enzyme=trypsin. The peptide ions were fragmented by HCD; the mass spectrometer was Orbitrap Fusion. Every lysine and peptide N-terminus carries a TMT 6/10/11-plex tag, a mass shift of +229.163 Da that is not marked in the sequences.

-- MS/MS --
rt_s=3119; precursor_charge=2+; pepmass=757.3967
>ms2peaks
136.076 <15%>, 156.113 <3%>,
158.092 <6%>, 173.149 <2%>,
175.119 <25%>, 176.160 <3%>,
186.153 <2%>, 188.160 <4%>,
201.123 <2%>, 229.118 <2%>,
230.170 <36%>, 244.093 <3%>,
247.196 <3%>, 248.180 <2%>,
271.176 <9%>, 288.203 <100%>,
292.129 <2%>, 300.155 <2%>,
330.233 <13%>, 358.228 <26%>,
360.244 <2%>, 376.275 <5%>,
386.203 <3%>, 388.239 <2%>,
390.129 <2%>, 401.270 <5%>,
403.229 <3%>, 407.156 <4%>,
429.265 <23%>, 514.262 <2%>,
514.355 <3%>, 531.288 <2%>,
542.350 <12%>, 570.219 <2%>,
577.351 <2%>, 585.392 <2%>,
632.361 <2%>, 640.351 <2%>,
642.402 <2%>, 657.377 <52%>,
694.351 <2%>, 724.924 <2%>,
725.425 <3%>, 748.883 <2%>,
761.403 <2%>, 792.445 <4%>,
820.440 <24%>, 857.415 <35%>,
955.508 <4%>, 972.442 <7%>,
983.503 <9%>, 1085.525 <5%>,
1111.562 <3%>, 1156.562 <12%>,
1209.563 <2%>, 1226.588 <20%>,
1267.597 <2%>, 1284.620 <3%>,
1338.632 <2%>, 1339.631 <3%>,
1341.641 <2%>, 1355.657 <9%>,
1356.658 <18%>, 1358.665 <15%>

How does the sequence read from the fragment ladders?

A precursor at m/z 757.3967 with charge 2+ means a neutral mass of 1512.779 Da.

y ladder, starting at 19.018 for water plus a proton, read from the C-terminus:
y1 175.119: +156.101 = R
y2 288.203: +113.084 = L/I
y3 403.229: +115.026 = D
y4 531.288: +128.059 = Q
y5 694.351: +163.063 = Y
y6 857.415: +163.064 = Y
y7 972.442: +115.027 = D
y8 1085.525: +113.083 = L/I
y9 1156.562: +71.037 = A
From the end of the y ladder to the whole peptide (MH+): 357.22 = Q with the terminal +229.16

Series: b; read from: N-terminus; start: a proton (1.007):
b1 358.228: +357.221 = Q with the terminal +229.16
b2 429.265: +71.037 = A
b3 542.350: +113.085 = L/I
b4 657.377: +115.027 = D
b5 820.440: +163.063 = Y
b6 983.503: +163.063 = Y
b7 1111.562: +128.059 = Q
b8 1226.588: +115.026 = D
From: last b ion; to: whole peptide (MH+ - H2O); difference: 269.19 = a mass that would fit L/I + R

QAIDYYQDLR, calculated mass 1512.778 Da, is the peptide that was matched. Telling L from I takes more than these masses.

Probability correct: 99%
Annotation:
y1+	175.119
y2+	288.203
y3+	403.229
y4+	531.288
y5+	694.351
y6+	857.415
y7+	972.442
y8+	1085.525
y9+	1156.562
b1+	358.228
b2+	429.265
b3+	542.350
b4+	657.377
b5+	820.440
b6+	983.503
b7+	1111.562
b8+	1226.588
y1-NH3+	158.092
y2-NH3+	271.176
y3-NH3+	386.203
y4-NH3+	514.262
b4-NH3+	640.351
b8-NH3+	1209.563
a1+	330.233
a2+	401.270
a3+	514.355
a5+	792.445
a6+	955.508
precursor-NH3++	748.883
int ID-CO	201.123
int ID	229.118
int QD	244.093
int YQ	292.129
int AID	300.155
int YQD	407.156
int DYYQ	570.219
Y immonium	136.076
whole tag	230.170